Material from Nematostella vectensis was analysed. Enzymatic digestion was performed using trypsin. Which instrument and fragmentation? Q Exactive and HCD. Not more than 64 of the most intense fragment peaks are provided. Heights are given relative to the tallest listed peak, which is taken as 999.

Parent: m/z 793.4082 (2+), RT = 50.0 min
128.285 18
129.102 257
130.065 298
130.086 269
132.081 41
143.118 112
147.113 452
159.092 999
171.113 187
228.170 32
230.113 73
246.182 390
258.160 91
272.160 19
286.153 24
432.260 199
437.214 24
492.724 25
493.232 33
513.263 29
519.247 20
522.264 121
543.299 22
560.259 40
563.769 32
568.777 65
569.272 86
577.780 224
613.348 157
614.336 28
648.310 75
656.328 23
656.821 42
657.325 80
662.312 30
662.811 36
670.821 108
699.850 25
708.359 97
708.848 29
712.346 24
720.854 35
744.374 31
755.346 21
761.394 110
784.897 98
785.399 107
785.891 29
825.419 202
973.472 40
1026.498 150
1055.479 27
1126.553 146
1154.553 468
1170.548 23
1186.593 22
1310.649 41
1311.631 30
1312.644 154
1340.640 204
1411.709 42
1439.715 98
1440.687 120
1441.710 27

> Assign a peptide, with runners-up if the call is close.
1. VATQGRPDSNQWVK - very high

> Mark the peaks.
y1 147.113 | y2 246.182 | y3 432.260 | y6 761.394 | y8 973.472 | y10 1186.593 | y12++ 708.359 | b2 171.113 | b3 272.160 | b6 613.348 | b8 825.419 | b10 1026.498 | b11 1154.553 | b11++ 577.780 | b12 1340.640 | b12++ 670.821 | b13 1439.715 | y1-H2O 129.102 | y1-NH3 130.086 | y2-H2O 228.170 | y6-NH3 744.374 | b11-H2O++ 568.777 | b11-NH3++ 569.272 | b12-NH3++ 662.312 | a2 143.118 | a11 1126.553 | a12 1312.644 | a13 1411.709 | parent-NH3++ 784.897 | int. TQ 230.113 | int. WV-CO 258.160 | int. WV 286.153 | imm(W) 159.092 | b12-NH3++ M+1 662.811 | parent-NH3++ M+1 785.399